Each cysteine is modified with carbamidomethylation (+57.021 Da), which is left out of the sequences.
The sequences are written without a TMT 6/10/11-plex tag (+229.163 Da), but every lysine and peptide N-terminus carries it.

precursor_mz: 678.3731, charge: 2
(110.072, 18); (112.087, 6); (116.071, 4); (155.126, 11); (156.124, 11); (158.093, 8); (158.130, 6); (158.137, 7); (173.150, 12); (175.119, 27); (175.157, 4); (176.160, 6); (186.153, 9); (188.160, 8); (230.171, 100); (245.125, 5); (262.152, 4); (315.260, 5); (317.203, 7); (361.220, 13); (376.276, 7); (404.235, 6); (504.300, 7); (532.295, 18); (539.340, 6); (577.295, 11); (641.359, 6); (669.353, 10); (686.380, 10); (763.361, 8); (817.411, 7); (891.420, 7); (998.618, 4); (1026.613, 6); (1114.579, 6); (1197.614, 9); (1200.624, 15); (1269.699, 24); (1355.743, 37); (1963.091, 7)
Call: LNCAEYK
Confidence: 90%
Monoisotopic mass: 1354.7321 Da
Error: -0.3 ppm
Explained intensity: 33%
Bond coverage: 2 of 6
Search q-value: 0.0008
Source protein: Uncharacterized protein CXorf38 (CXorf38, Q8TB03)
Location: 10-16
Precursor neutral mass: 1354.732 Da
Residues the ladder does not order: L1-E5
Fragment ions: 376.28 y1 +K, 539.34 y2 +Y, 817.41 b5, 315.26 a1, 1355.74 prec, 230.17 whole tag

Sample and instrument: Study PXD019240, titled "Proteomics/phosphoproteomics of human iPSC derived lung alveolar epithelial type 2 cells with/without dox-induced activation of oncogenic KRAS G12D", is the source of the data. The sample derives from Homo sapiens. Human iPSC-derived alveolar epithelial type 2 cells (iAEC2s) engineered with a doxycycline-inducible oncogenic KRAS G12D cassette were used to model the earliest events of lung adenocarcinoma initiation. Dox-exposed and vehicle-exposed cells were compared by TMT-labelled deep proteomics and phosphoproteomics; all eight samples were pooled in one TMT set, so every run holds both conditions. Sample details: strain: iPSC line with NKX2-1 GFP and SFTPC tdTomato reporters; material: iPSC-derived alveolar epithelial type 2 cells; genotype: doxycycline-inducible KRAS G12D in AAVS1; extract: whole proteome; tmt mix: doxycycline vs vehicle. Proteins were subjected to digestion with trypsin. The experiment used Q Exactive HF-X as its mass spectrometer. These are deconvoluted peaks, so an ion of higher charge, the precursor included, can appear at its 1+ m/z.